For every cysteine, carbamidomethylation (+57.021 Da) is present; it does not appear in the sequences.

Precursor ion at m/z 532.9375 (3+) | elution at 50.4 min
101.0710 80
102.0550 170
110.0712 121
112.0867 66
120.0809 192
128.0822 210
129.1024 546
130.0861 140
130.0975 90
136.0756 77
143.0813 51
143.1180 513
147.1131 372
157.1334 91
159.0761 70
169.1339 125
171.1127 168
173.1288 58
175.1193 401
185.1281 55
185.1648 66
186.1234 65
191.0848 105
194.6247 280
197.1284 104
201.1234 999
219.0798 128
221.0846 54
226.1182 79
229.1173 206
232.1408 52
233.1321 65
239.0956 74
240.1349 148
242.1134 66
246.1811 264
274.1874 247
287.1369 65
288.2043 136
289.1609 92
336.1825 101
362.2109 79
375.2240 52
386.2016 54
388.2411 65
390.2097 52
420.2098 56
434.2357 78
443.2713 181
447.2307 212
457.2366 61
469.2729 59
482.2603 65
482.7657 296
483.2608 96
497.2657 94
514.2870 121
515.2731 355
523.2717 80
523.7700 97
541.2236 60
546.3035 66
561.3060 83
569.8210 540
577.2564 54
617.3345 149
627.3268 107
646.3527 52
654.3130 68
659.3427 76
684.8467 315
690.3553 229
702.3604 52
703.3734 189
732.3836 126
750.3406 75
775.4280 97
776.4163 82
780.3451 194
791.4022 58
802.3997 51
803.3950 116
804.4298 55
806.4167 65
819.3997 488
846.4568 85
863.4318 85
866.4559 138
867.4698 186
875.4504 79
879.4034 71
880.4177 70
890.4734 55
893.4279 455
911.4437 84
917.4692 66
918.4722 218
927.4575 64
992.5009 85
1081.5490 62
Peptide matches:
1) DIDDPKLEAPDGRR (0.90)
Modifications: none
Molecular formula: C66H109N21O25
Theoretical neutral mass: 1595.7903 Da
Precursor error: +0.2 ppm
Share of listed intensity explained: 24%
Bond coverage: 6 of 13
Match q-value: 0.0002
Observed mass: 1595.791 Da
Order taken from the database: D1-I2, P5-E8, A9-D11, G12-R13
Peak annotations:
* 201.12 = a2
* 569.82 = y10^2
* 175.12 = y1
* 684.85 = y12^2
* 194.62 = y3^2
* 229.12 = b2
* 102.06 = immonium E
* 732.38 = y13-H2O^2
* 627.33 = y11^2
* 336.18 = y6^2
* 561.31 = y10-NH3^2
* 112.09 = immonium R-NH3
* 388.24 = y3

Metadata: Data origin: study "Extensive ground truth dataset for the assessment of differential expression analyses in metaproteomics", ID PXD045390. Digestion enzyme: trypsin. Recorded with HCD fragmentation (instrument: Orbitrap Exploris 480).